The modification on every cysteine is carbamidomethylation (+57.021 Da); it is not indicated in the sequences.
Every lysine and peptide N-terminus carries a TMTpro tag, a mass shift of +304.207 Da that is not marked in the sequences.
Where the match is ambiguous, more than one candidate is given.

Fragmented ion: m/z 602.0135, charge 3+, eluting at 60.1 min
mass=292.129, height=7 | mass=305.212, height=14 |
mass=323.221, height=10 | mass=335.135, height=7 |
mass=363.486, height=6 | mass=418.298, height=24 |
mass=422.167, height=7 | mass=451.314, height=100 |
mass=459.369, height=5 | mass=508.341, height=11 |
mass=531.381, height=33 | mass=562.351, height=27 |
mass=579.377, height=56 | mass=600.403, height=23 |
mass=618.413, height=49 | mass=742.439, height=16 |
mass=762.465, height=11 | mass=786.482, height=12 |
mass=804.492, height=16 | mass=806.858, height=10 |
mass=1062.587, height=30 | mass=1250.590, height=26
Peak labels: 451.314 -> y1, 579.377 -> y2, 618.413 -> b3, 531.381 -> b2, 1062.587 -> b7, 562.351 -> y2-NH3, 418.298 -> b1, 600.403 -> b3-H2O, 804.492 -> b4, 742.439 -> y3, 305.212 -> intact tag, 786.482 -> b4-H2O, 335.135 -> int GNY, 292.129 -> int YQ, 422.167 -> int SGNY
Candidate: LISWSGNYQK
Confidence: very strong
Modified residues: only the fixed ones | Protein match: Echinoderm microtubule-associated protein-like 1 (EML1, O00423) | Position in protein: 484-493 | Measured neutral mass: 1803.019 Da | Stretches of unproven order: S5-N7

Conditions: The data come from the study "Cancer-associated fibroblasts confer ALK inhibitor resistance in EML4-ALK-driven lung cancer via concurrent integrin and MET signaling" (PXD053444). The biological material was derived from Homo sapiens. The sample: run type: fraction series; extract: whole proteome (no phospho-enrichment); tmt channels: vehicle (DMSO) or ALK inhibitor (AL1), monoculture or coculture with fibroblasts, 4 replicates each; fraction: 06. Digestion: trypsin. The instrument used was Q Exactive.